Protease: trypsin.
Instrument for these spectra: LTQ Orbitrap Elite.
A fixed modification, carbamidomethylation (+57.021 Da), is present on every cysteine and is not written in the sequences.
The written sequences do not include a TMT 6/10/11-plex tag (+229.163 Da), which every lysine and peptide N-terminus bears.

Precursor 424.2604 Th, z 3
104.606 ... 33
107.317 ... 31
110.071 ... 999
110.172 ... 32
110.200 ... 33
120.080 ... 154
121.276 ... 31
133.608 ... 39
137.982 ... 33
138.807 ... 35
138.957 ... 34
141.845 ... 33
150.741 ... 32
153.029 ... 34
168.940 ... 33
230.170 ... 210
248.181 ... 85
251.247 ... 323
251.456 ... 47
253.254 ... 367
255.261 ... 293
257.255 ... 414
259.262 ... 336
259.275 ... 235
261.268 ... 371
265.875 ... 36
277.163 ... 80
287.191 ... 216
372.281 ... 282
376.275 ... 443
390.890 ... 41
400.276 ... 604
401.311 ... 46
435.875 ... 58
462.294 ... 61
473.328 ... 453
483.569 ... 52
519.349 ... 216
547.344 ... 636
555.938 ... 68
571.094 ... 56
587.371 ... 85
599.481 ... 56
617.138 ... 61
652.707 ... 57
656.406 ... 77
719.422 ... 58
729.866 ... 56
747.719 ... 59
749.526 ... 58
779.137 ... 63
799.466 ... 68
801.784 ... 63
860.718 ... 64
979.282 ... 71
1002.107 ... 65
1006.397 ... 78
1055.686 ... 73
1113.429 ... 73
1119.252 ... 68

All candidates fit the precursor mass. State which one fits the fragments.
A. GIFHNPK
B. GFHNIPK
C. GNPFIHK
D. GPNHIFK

A

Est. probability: 95%
Fragment annotation:
110.07  H immonium
120.08  F immonium
230.17  tag ion
287.19  b1
372.28  a2
376.28  y1
400.28  b2
473.33  y2
519.35  a3
547.34  b3
587.37  y3